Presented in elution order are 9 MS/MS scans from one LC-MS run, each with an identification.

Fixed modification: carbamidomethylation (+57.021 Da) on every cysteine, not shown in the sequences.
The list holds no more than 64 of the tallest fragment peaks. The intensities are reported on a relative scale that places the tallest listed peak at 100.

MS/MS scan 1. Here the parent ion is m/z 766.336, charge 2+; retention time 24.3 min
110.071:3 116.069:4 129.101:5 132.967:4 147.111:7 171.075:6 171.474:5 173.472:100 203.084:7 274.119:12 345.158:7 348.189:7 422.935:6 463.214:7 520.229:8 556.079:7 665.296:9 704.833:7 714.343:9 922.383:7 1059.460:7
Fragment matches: 110.071 (Imm-H) | 129.101 (y1-H2O) | 147.111 (y1) | 203.084 (b2) | 274.119 (b3) | 345.158 (b4) | 348.189 (y4) | 463.214 (y5) | 665.296 (y13^2) | 922.383 (y9) | 1059.460 (y10)
Possible identities:
#1 AMAAQHNMVDDGSGK, almost certain, 99%
Mods: none
Matched intensity: 34%

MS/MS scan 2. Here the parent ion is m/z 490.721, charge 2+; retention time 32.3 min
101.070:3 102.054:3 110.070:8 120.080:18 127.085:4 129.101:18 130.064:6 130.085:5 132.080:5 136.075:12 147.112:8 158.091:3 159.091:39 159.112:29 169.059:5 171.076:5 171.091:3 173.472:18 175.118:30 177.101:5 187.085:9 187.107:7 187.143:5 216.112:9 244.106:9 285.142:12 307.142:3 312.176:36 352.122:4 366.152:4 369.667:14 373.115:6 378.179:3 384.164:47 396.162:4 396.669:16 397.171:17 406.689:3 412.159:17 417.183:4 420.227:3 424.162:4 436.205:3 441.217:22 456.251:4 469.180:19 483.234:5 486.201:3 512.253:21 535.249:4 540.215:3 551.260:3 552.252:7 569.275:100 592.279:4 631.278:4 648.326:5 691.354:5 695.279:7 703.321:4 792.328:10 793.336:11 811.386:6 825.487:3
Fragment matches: 101.070 (Imm-Q) | 102.054 (Imm-E) | 110.070 (Imm-H) | 158.091 (y1-NH3) | 159.091 (Imm-W) | 169.059 (b2) | 175.118 (y1) | 216.112 (internal GW-CO) | 244.106 (internal GW) | 285.142 (y5^2) | 312.176 (y2) | 369.667 (y6-NH3^2) | 378.179 (y6^2) | 384.164 (a4) | 406.689 (y7^2) | 412.159 (b4) | 441.217 (y3) | 469.180 (b5) | 512.253 (y4) | 540.215 (b6) | 551.260 (y5-H2O) | 552.252 (y5-NH3) | 569.275 (y5)
Possible identities:
#1 (-17.03)-QGGWGAEHR, almost certain, 99%
Mods: cyclisation to pyroglutamate on the N-terminus
Matched intensity: 59%

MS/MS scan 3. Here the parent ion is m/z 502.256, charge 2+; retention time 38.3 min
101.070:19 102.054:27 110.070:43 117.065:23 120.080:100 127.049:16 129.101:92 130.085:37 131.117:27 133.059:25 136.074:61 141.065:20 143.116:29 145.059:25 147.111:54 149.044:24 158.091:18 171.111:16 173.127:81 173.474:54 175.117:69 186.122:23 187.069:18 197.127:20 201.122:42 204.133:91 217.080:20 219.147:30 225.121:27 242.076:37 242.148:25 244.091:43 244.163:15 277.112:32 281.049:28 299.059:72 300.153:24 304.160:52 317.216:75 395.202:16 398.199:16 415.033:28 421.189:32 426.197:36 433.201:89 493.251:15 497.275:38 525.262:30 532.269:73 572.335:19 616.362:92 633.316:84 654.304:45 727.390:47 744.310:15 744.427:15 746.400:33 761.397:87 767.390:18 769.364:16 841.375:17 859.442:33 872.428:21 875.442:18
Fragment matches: 101.070 (Imm-Q) | 102.054 (Imm-E) | 117.065 (a2) | 127.049 (b2-H2O) | 129.101 (y1-H2O) | 130.085 (y1-NH3) | 145.059 (b2) | 147.111 (y1) | 186.122 (y2-H2O) | 204.133 (y2) | 242.076 (b3-H2O) | 300.153 (internal LGE) | 317.216 (y3) | 493.251 (precursor-H2O^2) | 616.362 (y6) | 727.390 (y7-NH3) | 859.442 (y8)
Possible identities:
#1 GSDQLGELGK, almost certain, 99%
Mods: none
Matched intensity: 30%

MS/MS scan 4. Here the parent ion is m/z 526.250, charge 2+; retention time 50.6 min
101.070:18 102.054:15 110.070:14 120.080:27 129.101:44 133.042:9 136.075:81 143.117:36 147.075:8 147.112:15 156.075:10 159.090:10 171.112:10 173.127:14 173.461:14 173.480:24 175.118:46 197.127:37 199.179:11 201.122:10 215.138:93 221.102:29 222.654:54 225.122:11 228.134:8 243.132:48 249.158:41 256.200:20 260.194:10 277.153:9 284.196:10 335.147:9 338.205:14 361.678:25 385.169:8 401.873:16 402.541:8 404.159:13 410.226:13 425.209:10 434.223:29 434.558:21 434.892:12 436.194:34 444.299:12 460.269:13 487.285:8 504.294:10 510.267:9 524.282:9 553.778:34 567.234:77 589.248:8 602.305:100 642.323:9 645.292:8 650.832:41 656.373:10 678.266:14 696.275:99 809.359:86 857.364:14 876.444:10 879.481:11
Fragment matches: 102.054 (a1) | 133.042 (Imm-C(cam)) | 175.118 (y1) | 215.138 (a2) | 225.122 (b2-H2O) | 243.132 (b2) | 335.147 (y2) | 338.205 (b3-H2O) | 436.194 (y3) | 567.234 (y4) | 678.266 (y5-H2O) | 696.275 (y5) | 809.359 (y6)
Possible identities:
#1 ELLEMTCR, almost certain, 99%
Mods: only the fixed ones
Matched intensity: 35%

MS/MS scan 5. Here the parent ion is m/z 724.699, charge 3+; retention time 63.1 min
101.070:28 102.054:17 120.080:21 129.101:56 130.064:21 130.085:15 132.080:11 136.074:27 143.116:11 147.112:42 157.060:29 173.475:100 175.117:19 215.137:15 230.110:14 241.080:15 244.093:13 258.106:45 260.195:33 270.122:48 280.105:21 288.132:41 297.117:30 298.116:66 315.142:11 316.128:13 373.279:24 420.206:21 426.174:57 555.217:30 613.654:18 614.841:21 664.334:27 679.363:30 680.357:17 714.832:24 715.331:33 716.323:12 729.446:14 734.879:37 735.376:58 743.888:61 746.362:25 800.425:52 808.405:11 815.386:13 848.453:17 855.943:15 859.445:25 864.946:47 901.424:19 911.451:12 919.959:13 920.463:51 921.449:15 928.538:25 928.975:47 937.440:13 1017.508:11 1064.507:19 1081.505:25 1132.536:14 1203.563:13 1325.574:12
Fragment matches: 101.070 (Imm-Q) | 102.054 (a1) | 129.101 (y1-H2O) | 130.085 (y1-NH3) | 147.112 (y1) | 230.110 (internal QE-CO) | 258.106 (internal QE) | 260.195 (y2) | 288.132 (a2) | 298.116 (b2-H2O) | 315.142 (internal WQ) | 316.128 (b2) | 373.279 (y3) | 426.174 (b3-H2O) | 555.217 (b4-H2O) | 614.841 (y11^2) | 679.363 (y12^2) | 729.446 (y6) | 734.879 (y13-H2O^2) | 735.376 (y13-NH3^2) | 743.888 (y13^2) | 800.425 (y14^2) | 855.943 (y15-H2O^2) | 864.946 (y15^2) | 920.463 (y16-NH3^2) | 928.538 (y8) | 928.975 (y16^2)
Possible identities:
#1 EWQEIEEGDKAQQEVLLK, almost certain, 99%
Mods: none
Matched intensity: 55%

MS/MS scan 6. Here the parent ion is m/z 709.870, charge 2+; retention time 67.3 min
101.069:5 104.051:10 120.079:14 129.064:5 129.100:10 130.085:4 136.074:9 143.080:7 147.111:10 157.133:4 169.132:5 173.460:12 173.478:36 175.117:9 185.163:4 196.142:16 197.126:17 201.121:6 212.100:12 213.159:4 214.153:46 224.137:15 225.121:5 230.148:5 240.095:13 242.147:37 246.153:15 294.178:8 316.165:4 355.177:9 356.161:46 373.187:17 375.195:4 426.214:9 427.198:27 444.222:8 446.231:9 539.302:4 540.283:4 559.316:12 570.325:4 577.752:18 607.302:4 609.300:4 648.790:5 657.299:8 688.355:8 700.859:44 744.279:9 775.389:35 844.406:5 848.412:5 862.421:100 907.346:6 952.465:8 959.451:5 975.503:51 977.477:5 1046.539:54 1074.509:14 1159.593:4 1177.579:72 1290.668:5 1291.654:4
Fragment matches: 101.069 (a1) | 104.051 (Imm-M) | 175.117 (y1) | 201.121 (internal LS) | 214.153 (a2) | 224.137 (b2-H2O) | 225.121 (b2-NH3) | 242.147 (b2) | 246.153 (y2) | 316.165 (internal LMA) | 355.177 (b3-H2O) | 356.161 (b3-NH3) | 373.187 (b3) | 375.195 (y3) | 426.214 (b4-H2O) | 427.198 (b4-NH3) | 444.222 (b4) | 446.231 (y4) | 539.302 (b5-H2O) | 540.283 (b5-NH3) | 559.316 (y5) | 688.355 (y6) | 700.859 (precursor-H2O^2) | 775.389 (y7) | 844.406 (y8-H2O) | 862.421 (y8) | 975.503 (y9) | 1046.539 (y10) | 1177.579 (y11) | 1290.668 (y12)
Possible identities:
#1 QLMALSSELAEAR, almost certain, 99%
Mods: none
Matched intensity: 69%

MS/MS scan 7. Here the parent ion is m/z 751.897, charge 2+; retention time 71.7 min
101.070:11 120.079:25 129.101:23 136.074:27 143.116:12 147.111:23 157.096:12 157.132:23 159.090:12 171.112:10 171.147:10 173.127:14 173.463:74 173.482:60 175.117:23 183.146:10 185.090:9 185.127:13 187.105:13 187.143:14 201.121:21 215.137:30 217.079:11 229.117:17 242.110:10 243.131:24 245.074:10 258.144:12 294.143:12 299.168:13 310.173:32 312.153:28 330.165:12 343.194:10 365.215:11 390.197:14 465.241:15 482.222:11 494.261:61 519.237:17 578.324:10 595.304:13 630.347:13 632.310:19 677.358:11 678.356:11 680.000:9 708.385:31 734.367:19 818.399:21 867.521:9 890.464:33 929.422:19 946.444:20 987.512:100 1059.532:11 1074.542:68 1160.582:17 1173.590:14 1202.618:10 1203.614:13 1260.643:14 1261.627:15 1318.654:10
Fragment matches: 136.074 (Imm-Y) | 175.117 (y1) | 215.137 (a2) | 243.131 (b2) | 312.153 (b3-H2O) | 330.165 (b3) | 494.261 (y9^2) | 595.304 (b6-H2O) | 630.347 (y6) | 678.356 (y13-H2O^2) | 890.464 (y8) | 987.512 (y9) | 1074.542 (y10) | 1260.643 (y12)
Possible identities:
#1 ELSVSPPYGADVLR, almost certain, 99%
Mods: none
Matched intensity: 35%

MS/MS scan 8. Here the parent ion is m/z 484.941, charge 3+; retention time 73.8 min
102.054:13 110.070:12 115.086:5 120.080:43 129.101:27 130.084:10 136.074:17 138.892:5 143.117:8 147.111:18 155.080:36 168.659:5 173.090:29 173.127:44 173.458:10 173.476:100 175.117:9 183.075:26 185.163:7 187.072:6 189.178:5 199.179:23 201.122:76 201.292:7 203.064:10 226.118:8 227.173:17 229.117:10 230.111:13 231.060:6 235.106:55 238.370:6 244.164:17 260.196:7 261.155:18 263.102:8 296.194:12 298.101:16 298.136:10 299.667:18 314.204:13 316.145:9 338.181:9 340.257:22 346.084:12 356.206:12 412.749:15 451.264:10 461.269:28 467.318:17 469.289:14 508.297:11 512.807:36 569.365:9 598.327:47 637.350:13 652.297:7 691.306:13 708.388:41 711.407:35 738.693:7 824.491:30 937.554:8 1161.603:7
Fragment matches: 102.054 (a1) | 110.070 (Imm-H) | 129.101 (y1-H2O) | 130.084 (y1-NH3) | 147.111 (y1) | 173.090 (a2) | 183.075 (b2-H2O) | 261.155 (y2) | 296.194 (internal LSL-H2O) | 298.101 (b3-H2O) | 298.136 (internal DLS-H2O) | 299.667 (y5^2) | 314.204 (internal LSL) | 316.145 (internal DLS) | 338.181 (internal IHS) | 340.257 (internal LLI) | 356.206 (y6^2) | 412.749 (y7^2) | 451.264 (internal LIHS) | 461.269 (y4) | 469.289 (y8^2) | 512.807 (y9^2) | 598.327 (y5) | 711.407 (y6) | 824.491 (y7)
Possible identities:
#1 EADLSLLIHSINK, almost certain, 99%
Mods: none
Matched intensity: 41%

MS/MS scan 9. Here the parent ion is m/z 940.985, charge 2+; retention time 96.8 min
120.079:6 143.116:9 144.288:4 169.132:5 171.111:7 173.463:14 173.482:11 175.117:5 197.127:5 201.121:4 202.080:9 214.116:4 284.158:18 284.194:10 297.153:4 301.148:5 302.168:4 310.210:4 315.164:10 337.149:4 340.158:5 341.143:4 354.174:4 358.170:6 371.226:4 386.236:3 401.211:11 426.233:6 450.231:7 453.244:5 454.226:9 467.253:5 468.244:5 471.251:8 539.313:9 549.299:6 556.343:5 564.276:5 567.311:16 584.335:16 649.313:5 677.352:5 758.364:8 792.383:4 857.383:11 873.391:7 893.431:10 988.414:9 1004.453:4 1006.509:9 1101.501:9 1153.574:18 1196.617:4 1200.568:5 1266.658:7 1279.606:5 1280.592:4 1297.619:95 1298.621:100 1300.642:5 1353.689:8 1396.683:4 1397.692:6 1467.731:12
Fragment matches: 120.079 (Imm-F) | 143.116 (a2) | 171.111 (b2) | 284.194 (b3) | 297.153 (internal LSN-H2O) | 301.148 (internal SNV) | 310.210 (internal PVI) | 315.164 (internal LSN) | 371.226 (b4) | 467.253 (b5-H2O) | 468.244 (b5-NH3) | 556.343 (a6) | 567.311 (b6-NH3) | 584.335 (b6) | 649.313 (y11^2) | 758.364 (y6) | 873.391 (y7) | 988.414 (y8) | 1101.501 (y9) | 1200.568 (y10) | 1279.606 (y11-H2O) | 1280.592 (y11-NH3) | 1297.619 (y11) | 1298.621 (y11 M+1) | 1396.683 (y12) | 1397.692 (y12 M+1)
Possible identities:
#1 GILSNVPVIDDTTDFFK, almost certain, 99%
Mods: none
Matched intensity: 57%
Another precursor seems to contribute: STLINSLFLTDLYPER, charge 2, m/z 941.50; its peaks: 175.117 (y1) | 302.168 (b3) | 401.211 (y3) | 564.276 (y4) | 677.352 (y5) | 792.383 (y6) | 893.431 (y7) | 1006.509 (y8) | 1153.574 (y9) | 1266.658 (y10) | 1353.689 (y11) | 1467.731 (y12)

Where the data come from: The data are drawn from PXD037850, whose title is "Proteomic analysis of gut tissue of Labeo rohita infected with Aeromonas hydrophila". The analysed material came from Labeo rohita. Recorded for this sample: material: intestine tissue; treatment: vehicle (PBS injection); time: 48 hours post infection. Enzyme: trypsin. Acquisition details: instrument Orbitrap Fusion, fragmentation HCD.